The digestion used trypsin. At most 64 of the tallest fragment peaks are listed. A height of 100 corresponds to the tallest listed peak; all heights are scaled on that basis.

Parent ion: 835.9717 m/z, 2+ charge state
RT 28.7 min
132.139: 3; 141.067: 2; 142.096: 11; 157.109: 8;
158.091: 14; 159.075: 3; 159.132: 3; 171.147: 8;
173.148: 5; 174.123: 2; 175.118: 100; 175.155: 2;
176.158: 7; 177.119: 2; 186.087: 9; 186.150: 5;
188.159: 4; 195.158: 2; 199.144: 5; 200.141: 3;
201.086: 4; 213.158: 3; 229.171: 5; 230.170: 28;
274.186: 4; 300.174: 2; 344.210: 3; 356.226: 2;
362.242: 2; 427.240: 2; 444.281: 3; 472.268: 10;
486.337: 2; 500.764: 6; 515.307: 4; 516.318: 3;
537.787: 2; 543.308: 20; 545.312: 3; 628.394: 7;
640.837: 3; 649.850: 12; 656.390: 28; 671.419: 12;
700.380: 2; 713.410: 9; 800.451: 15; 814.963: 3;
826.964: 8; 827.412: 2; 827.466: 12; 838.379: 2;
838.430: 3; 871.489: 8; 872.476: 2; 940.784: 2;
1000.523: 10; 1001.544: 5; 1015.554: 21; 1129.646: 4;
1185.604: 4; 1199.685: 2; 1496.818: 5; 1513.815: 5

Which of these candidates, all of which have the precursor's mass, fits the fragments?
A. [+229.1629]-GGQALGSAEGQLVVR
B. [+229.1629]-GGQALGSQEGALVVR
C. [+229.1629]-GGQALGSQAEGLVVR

A, sequence [+229.1629]-GGQALGSAEGQLVVR.

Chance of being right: 99%
Annotated peaks: 175.118 is y1 | 274.186 is y2 | 486.337 is y4 | 671.419 is y6 | 1015.554 is y10 | 1199.685 is y12 | 344.210 is b2 | 472.268 is b3 | 543.308 is b4 | 656.390 is b5 | 713.410 is b6 | 800.451 is b7 | 871.489 is b8 | 1000.523 is b9 | 1185.604 is b11 | 1496.818 is b14 | 157.109 is y1-H2O | 158.091 is y1-NH3 | 356.226 is y3-NH3 | 427.240 is y8-H2O++ | 444.281 is a3 | 628.394 is a5 | 826.964 is parent-H2O++ | 827.466 is parent-NH3++ | 141.067 is int SA-H2O | 159.075 is int SA | 171.147 is int VV-CO | 186.087 is int GQ | 199.144 is int VV | 201.086 is int AE | 213.158 is int LV | 230.170 is tag ion